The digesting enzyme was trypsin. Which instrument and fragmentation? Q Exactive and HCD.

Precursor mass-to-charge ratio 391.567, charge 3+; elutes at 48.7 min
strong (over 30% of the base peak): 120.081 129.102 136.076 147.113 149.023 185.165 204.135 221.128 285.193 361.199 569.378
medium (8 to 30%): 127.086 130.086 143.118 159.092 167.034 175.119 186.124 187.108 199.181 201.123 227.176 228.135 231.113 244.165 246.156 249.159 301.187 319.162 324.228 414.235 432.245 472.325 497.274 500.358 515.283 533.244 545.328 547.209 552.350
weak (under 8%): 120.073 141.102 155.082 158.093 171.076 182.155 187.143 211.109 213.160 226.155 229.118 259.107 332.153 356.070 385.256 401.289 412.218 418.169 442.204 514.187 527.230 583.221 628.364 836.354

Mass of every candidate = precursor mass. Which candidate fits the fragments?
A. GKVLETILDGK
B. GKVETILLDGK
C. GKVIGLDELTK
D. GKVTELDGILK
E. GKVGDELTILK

Answer B: GKVETILLDGK. Compare the matched b and y ions: 8 for A, 10 for B, 3 for C, 7 for D and 4 for E.

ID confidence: very strong, 99%
Peak identities: 129.102 -> y1-18; 204.135 -> y2; 285.193 -> b3; 147.113 -> y1; 319.162 -> y3; 432.245 -> y4; 130.086 -> y1-17; 545.328 -> y5; 186.124 -> b2; 187.108 -> y2-17; 497.274 -> b5-18; 414.235 -> b4; 515.283 -> b5; 628.364 -> b6